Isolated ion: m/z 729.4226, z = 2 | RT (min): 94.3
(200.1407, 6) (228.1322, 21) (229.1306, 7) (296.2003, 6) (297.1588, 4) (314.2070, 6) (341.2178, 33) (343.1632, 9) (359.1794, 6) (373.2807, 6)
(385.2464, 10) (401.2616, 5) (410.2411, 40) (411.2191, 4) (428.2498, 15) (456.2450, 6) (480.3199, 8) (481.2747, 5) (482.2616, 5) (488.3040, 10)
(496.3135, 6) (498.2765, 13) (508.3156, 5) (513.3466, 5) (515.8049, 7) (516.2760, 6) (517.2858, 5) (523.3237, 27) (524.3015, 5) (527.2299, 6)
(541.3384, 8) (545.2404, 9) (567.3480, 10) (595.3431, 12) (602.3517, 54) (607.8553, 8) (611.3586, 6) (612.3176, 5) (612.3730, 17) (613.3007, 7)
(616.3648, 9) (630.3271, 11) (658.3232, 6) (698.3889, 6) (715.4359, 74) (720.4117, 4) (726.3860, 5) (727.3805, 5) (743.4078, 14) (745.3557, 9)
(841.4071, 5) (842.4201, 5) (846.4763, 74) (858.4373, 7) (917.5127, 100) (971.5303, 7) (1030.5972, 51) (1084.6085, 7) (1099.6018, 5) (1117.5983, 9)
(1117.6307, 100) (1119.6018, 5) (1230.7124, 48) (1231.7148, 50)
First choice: NILSLAMINDLIK
Conf.: confident
Modified residues: none; Chemical formula: C65H116N16O19S; Mass error: -1.2 ppm; Bond coverage: 9 of 12; Residues the ladder does not order: N1-I2, L11-K13
Peak assignments: 200.1407 is a2, 228.1322 is b2, 314.2070 is ILS internal, 341.2178 is b3, 343.1632 is IND internal, 373.2807 is y3, 385.2464 is LSLA internal, 410.2411 is b4-H2O, 411.2191 is b4-NH3, 428.2498 is b4, 456.2450 is INDL internal, 488.3040 is y4, 515.8049 is y9++, 523.3237 is b5-H2O, 524.3015 is b5-NH3, 541.3384 is b5, 595.3431 is b6-NH3, 602.3517 is y5, 612.3730 is b6, 715.4359 is y6, 720.4117 is prec-H2O++, 726.3860 is b7-NH3, 743.4078 is b7, 846.4763 is y7, 917.5127 is y8, 1030.5972 is y9, 1117.6307 is y10, 1230.7124 is y11, 1231.7148 is y11 M+1

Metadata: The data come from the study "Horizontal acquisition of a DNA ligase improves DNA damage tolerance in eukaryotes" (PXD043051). Sample source (organism): Adineta vaga. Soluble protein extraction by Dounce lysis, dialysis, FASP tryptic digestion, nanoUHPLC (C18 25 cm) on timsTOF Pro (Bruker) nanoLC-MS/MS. Experimental condition: material: whole animal soluble protein extract. Proteolytic enzyme: trypsin. Instrument for these spectra: timsTOF Pro.